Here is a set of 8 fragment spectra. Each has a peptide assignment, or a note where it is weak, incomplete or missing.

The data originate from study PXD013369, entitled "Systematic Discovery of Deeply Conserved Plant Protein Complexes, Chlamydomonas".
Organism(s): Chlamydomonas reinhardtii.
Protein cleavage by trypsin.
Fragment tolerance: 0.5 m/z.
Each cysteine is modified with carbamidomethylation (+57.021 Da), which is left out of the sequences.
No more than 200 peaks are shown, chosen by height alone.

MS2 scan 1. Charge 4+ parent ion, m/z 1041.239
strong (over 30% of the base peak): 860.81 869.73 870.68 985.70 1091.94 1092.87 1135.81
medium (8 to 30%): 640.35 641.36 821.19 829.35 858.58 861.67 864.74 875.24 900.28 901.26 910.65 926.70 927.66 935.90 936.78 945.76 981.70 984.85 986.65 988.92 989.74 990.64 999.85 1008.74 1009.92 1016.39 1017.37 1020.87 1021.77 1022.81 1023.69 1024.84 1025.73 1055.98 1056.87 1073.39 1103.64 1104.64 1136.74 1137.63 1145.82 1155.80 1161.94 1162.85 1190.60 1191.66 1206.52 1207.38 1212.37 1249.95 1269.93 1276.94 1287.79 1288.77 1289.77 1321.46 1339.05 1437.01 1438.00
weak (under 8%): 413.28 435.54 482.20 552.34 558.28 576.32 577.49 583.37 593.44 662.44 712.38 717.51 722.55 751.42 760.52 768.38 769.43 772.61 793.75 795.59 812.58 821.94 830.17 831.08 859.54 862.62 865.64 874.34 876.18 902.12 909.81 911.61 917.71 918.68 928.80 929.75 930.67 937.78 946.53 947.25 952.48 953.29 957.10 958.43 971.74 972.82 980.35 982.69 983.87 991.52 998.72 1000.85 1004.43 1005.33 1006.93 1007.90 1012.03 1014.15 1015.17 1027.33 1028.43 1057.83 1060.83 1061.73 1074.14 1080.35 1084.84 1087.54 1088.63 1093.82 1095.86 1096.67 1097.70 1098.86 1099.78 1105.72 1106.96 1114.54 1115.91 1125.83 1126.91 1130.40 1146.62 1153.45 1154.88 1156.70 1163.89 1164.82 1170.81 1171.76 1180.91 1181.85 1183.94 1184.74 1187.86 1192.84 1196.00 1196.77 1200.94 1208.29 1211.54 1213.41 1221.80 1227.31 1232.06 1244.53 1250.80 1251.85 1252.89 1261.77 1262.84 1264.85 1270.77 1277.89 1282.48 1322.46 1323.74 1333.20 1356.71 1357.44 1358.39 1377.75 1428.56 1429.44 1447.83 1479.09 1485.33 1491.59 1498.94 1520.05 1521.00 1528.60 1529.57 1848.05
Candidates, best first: {"SLVLYPSPEDSVPICCDLVYNPPPPADFFTQGTFCR at M+3": "65%", "SLVLYPSPEDSVPICCDLVYN(deam)PPPPADFFTQGTFCR at M+2": "10%", "SLVLYPSPEDSVPICCDLVYNPPPPADFFTQ(deam)GTFCR at M+2": "10%"}
Peak annotations for the first candidate: 583.37 (y4) | 640.35 (y5) | 768.38 (y6) | 1016.39 (y8) | 821.19 (y14++) | 926.70 (y16++) | 1437.01 (y24++) | 760.52 (b7) | 1287.79 (b12) | 1073.39 (b19++) | 869.73 (y7 or y15++) | 1145.82 (b20-H2O++ or y9-H2O) | 641.36 (y5 iso1) | 1288.77 (b12 iso1)

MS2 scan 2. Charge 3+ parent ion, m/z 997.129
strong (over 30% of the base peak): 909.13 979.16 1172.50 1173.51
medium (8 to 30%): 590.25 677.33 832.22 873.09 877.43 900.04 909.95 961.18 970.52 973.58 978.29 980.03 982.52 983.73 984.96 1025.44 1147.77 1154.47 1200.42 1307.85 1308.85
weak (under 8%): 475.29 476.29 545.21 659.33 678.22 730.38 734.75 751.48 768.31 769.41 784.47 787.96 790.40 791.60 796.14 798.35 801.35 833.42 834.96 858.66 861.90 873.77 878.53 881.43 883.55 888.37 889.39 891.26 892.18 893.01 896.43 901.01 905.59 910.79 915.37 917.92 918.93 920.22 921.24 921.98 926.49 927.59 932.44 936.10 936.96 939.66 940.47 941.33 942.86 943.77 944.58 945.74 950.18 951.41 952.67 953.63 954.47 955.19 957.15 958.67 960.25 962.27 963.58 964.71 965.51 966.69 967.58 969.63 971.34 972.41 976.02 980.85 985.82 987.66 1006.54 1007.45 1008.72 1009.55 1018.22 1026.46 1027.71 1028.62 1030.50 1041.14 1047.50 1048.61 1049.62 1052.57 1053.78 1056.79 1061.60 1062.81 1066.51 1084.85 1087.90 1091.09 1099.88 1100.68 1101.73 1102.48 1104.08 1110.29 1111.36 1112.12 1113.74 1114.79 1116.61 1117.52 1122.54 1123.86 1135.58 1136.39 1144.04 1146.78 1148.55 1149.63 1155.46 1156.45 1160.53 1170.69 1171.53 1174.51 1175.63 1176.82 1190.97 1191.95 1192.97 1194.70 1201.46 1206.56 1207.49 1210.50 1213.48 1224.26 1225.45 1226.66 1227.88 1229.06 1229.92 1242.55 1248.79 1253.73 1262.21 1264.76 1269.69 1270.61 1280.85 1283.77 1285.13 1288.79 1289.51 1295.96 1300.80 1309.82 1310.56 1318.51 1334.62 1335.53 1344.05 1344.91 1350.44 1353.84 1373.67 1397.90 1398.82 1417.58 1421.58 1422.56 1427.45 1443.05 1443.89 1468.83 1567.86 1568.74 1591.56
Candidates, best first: {"GGPAAGGGGGEWAFPQAVNTAEESISDTAQR at M+1": "98%"}
Organism: Chlamydomonas reinhardtii
Peak annotations: 475.29 (y4) | 590.25 (y5) | 677.33 (y6) | 790.40 (y7) | 877.43 (y8) | 1006.54 (y9) | 1135.58 (y10) | 1206.56 (y11) | 909.13 (y17++) | 982.52 (y18++) | 768.31 (b11) | 954.47 (b12) | 1025.44 (b13) | 1172.50 (b14) | 1200.42 (b26++) | 900.04 (y17-H2O++) | 973.58 (y18-H2O++) | 1154.47 (b14-H2O) | 1147.77 (b25-H2O++) | 476.29 (y4 iso1) | 678.22 (y6 iso1) | 769.41 (b11 iso1) | 878.53 (y8 iso1) | 1026.46 (b13 iso1) | 1136.39 (y10 iso1) | 1155.46 (b14-H2O iso1) | 1173.51 (b14 iso1) | 1207.49 (y11 iso1)

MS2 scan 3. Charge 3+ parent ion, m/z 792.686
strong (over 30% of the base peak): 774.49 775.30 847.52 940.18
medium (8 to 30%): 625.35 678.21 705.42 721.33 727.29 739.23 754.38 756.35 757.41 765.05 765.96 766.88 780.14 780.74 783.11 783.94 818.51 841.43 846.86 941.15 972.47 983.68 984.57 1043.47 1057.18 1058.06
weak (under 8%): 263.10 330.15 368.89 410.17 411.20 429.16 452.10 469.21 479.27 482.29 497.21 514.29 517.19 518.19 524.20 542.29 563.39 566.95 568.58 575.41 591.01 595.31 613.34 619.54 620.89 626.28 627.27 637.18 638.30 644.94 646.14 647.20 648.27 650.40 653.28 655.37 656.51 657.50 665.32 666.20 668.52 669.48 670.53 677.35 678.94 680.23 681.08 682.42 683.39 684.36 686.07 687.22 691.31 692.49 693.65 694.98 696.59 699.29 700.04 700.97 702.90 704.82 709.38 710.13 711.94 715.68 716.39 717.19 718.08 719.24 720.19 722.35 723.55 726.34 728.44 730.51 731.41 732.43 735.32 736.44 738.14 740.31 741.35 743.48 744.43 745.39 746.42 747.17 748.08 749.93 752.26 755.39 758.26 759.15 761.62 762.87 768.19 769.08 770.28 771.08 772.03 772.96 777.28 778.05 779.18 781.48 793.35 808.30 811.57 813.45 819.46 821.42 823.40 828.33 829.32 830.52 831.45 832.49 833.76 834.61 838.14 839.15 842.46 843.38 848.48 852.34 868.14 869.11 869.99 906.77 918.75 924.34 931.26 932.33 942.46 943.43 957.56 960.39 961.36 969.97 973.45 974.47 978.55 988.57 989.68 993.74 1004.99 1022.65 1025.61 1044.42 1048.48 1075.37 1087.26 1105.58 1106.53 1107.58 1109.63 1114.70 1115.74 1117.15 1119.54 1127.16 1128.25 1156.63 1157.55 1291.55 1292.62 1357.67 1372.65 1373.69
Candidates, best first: {"FDFSWGSMEYHQETLDNLR at M+1": "99%"}
Organism: Chlamydomonas reinhardtii
Peak annotations: 731.41 (y6) | 988.57 (y8) | 644.94 (y10++) | 709.38 (y11++) | 774.49 (y12++) | 818.51 (y13++) | 846.86 (y14++) | 940.18 (y15++) | 983.68 (y16++) | 1057.18 (y17++) | 705.42 (y17+++) | 497.21 (b4) | 683.39 (b5) | 765.96 (y12-H2O++) | 665.32 (b5-H2O) | 666.20 (b5-H2O iso1) | 684.36 (b5 iso1) | 989.68 (y8 iso1)

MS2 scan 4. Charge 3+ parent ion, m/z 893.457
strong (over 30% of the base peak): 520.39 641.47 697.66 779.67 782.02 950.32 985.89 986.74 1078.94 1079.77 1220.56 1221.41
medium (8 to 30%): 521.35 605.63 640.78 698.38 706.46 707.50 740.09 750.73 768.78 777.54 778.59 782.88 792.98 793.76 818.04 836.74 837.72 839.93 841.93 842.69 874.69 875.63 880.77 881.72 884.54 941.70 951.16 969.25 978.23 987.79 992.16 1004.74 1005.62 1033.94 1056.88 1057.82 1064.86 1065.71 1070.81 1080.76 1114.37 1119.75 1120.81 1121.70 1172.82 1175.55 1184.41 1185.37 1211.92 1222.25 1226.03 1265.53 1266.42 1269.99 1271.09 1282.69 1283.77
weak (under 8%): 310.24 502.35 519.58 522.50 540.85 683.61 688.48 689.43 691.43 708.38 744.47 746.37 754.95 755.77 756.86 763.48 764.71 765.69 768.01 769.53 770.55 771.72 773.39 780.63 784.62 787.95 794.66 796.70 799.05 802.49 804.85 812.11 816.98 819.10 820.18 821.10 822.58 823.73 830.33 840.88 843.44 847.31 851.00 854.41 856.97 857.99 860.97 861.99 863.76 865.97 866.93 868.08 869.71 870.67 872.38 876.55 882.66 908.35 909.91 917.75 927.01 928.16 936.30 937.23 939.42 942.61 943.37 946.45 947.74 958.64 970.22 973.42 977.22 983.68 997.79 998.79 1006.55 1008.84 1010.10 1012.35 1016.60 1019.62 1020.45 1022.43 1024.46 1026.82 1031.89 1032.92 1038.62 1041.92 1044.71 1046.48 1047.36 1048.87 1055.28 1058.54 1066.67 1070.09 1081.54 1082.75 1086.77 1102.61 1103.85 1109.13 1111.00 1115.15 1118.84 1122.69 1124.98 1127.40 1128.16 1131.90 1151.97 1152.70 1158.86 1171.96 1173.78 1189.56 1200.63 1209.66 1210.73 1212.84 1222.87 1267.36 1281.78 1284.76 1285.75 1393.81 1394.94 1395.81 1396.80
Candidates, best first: {"HVAETTGRDLEALYDNIAWPLYK at M+3": "55%", "HVAETTGRDLEALYDN(deam)IAWPLYK at M+2": "45%"}
Organism: Chlamydomonas reinhardtii
Peak annotations for the first candidate: 310.24 (y2) | 520.39 (y4) | 706.46 (y5) | 777.54 (y6) | 1004.74 (y8) | 1119.75 (y9) | 1282.69 (y10) | 698.38 (y11++) | 1220.56 (y21++) | 1269.99 (y22++) | 1209.66 (b11) | 605.63 (b11++) | 640.78 (b12++) | 1393.81 (b13) | 697.66 (b13++) | 836.74 (b15++) | 950.32 (b17++) | 985.89 (b18++) | 1078.94 (b19++) | 884.54 (b16-H2O++) | 1265.53 (b22++ or y10-NH3) | 707.50 (y5 iso1) | 1210.73 (b11 iso1)

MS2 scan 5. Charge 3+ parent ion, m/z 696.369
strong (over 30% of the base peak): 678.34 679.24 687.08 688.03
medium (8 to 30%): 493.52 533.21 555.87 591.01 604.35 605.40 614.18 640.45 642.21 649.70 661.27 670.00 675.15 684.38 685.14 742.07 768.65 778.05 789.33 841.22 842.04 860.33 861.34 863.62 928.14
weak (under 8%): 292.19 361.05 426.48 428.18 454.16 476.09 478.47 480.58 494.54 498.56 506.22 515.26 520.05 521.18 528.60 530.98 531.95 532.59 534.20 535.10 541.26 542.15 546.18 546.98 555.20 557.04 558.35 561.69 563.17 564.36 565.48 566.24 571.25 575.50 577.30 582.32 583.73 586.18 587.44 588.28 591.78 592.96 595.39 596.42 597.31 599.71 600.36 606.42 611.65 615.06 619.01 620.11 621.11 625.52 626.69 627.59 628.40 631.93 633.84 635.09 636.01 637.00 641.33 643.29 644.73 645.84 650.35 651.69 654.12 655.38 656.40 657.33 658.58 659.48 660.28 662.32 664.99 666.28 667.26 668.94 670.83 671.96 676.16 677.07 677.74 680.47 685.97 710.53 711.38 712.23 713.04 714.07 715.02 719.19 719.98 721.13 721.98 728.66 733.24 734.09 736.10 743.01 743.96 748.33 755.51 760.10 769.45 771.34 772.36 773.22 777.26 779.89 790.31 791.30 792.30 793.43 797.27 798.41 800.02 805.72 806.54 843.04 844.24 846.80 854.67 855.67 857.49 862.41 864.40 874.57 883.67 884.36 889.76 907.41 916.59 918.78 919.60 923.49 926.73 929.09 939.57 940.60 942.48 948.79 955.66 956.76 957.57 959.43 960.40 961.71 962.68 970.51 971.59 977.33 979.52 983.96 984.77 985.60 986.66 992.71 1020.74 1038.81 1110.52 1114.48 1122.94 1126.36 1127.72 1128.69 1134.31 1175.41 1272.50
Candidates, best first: {"IRDISVSIATAVANAAGDEGR at M+1": "99%"}
Organism: Chlamydomonas reinhardtii
Peak annotations: 533.21 (y5) | 604.35 (y6) | 675.15 (y7) | 789.33 (y8) | 860.33 (y9) | 959.43 (y10) | 684.38 (b6) | 614.18 (b12++) | 742.07 (b15++) | 863.62 (b18++) | 928.14 (b19++) | 640.45 (b13-H2O++) | 768.65 (b16-H2O++) | 534.20 (y5 iso1) | 790.31 (y8 iso1)

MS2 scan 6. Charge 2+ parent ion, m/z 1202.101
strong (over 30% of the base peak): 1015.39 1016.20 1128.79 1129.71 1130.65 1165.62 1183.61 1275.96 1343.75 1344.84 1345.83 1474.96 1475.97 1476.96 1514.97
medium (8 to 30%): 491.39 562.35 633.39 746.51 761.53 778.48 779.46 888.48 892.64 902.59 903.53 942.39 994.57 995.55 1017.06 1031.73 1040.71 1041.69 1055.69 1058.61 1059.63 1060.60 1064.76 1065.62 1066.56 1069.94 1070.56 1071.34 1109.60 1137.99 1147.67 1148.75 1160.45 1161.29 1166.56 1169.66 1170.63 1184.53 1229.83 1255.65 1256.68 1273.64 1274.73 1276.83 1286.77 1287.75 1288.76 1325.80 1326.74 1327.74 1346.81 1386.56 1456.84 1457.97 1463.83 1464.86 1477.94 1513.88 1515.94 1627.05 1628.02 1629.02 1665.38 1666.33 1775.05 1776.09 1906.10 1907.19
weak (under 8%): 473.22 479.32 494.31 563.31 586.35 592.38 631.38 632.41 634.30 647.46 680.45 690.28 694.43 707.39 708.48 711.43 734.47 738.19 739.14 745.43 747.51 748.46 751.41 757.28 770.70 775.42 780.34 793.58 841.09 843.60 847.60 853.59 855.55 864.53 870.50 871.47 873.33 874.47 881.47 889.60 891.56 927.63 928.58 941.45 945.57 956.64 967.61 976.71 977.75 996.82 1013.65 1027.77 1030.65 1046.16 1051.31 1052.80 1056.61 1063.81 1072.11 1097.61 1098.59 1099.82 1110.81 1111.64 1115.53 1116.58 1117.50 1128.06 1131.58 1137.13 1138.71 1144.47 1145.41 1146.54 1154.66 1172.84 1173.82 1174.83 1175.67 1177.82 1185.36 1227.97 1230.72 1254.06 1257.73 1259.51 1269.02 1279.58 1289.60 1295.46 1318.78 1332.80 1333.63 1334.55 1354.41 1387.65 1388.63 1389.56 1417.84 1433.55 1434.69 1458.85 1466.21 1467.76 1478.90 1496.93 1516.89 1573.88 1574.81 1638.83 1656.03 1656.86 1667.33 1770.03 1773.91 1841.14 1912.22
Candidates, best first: {"AGGPVDMM(ox)LGIGGTPEGVIAACALK at M+2": "60%", "AGGPVDM(ox)MLGIGGTPEGVIAACALK at M+2": "35%"}
Peak annotations for the first candidate: 491.39 (y4) | 562.35 (y5) | 633.39 (y6) | 746.51 (y7) | 902.59 (y9) | 1031.73 (y10) | 1128.79 (y11) | 1229.83 (y12) | 1286.77 (y13) | 1343.75 (y14) | 1456.84 (y15) | 1513.88 (y16) | 1627.05 (y17) | 1773.91 (y18) | 1165.62 (y24++) | 775.42 (b8) | 888.48 (b9) | 945.57 (b10) | 1058.61 (b11) | 1115.53 (b12) | 1273.64 (b14) | 1013.65 (y10-H2O) | 1325.80 (y14-H2O) | 1326.74 (y14-NH3) | 479.32 (b6-H2O) | 757.28 (b8-H2O) | 870.50 (b9-H2O) | 1040.71 (b11-H2O) | 1097.61 (b12-H2O) | 1154.66 (b13-H2O) | 1255.65 (b14-H2O) | 1030.65 (a11) | 634.30 (y6 iso1) | 1116.58 (b12 iso1) | 1230.72 (y12 iso1) | 1274.73 (b14 iso1) | 1327.74 (y14-NH3 iso1)

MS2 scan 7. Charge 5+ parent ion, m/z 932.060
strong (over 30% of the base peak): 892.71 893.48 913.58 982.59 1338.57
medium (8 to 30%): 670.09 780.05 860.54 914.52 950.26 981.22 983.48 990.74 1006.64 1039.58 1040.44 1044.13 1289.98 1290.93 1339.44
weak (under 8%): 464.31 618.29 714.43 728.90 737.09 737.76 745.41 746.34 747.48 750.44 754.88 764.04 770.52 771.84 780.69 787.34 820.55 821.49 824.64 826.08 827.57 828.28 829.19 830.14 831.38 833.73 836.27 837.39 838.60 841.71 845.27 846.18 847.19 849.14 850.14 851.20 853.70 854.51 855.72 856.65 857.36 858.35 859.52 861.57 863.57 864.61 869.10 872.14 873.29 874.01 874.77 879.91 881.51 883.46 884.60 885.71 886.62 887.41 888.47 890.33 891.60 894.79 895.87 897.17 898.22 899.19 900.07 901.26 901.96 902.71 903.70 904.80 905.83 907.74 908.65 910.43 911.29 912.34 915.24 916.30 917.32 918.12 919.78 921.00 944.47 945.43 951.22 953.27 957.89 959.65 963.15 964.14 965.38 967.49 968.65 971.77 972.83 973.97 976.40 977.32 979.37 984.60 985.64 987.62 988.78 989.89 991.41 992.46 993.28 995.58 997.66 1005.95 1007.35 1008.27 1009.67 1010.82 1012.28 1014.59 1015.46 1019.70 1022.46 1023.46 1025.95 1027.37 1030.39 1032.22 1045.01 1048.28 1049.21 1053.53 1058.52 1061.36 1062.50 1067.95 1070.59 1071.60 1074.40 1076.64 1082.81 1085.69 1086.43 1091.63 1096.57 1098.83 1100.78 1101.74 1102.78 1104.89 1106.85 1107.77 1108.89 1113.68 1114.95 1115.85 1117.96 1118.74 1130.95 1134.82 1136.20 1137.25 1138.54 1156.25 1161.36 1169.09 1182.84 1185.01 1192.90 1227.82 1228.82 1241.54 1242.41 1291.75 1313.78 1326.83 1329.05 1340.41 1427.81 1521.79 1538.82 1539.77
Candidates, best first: {"WSDYTVEFHFPEPTELPPPLMQLIDVDFKYPGREDFGLK at M+3": "70%", "WSDYTVEFHFPEPTELPPPLMQ(deam)LIDVDFKYPGREDFGLK at M+2": "5%", "none of these": "25%"}
Peak annotations for the first candidate: 464.31 (y4) | 893.48 (y15++) | 950.26 (y16++) | 1006.64 (y17++) | 1289.98 (y22++) | 1338.57 (y23++) | 892.71 (y23+++) | 1039.58 (y27+++) | 981.22 (b16-H2O++)

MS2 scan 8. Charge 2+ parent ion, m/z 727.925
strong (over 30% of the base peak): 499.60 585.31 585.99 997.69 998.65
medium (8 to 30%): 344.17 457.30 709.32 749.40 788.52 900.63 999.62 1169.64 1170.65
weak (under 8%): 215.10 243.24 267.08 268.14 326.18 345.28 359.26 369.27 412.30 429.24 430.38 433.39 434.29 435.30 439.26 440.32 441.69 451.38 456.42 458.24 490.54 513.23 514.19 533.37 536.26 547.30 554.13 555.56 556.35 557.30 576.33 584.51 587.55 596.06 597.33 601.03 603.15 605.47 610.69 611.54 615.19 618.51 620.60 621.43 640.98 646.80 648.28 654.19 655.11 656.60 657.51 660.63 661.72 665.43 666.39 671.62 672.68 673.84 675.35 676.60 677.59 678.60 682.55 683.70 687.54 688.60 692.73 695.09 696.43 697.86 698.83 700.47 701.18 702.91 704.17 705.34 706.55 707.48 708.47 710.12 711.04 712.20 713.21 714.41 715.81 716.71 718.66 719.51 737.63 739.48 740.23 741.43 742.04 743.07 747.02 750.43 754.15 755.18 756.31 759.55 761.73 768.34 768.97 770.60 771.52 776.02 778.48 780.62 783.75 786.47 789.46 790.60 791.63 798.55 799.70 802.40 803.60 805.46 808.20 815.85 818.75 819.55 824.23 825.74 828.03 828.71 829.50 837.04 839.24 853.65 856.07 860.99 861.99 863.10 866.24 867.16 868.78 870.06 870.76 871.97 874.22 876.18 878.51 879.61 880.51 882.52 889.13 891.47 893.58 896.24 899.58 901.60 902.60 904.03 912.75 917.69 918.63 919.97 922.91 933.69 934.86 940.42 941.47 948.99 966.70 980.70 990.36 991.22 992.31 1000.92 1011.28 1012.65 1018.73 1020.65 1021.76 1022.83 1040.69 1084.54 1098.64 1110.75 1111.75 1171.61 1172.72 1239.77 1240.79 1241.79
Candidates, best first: {"TLELPPFTPVALR at M+1": "99%"}
Organism: Chlamydomonas reinhardtii
Peak annotations: 555.56 (y5) | 656.60 (y6) | 900.63 (y8) | 997.69 (y9) | 499.60 (y9++) | 1110.75 (y10) | 1239.77 (y11) | 620.60 (y11++) | 215.10 (b2) | 344.17 (b3) | 457.30 (b4) | 798.55 (b7) | 899.58 (b8) | 786.47 (y7-NH3) | 439.26 (b4-H2O) | 780.62 (b7-H2O) | 429.24 (a4) | 770.60 (a7) | 718.66 (parent-H2O++) | 440.32 (b4-H2O iso1) | 657.51 (y6 iso1) | 901.60 (y8 iso1) | 998.65 (y9 iso1)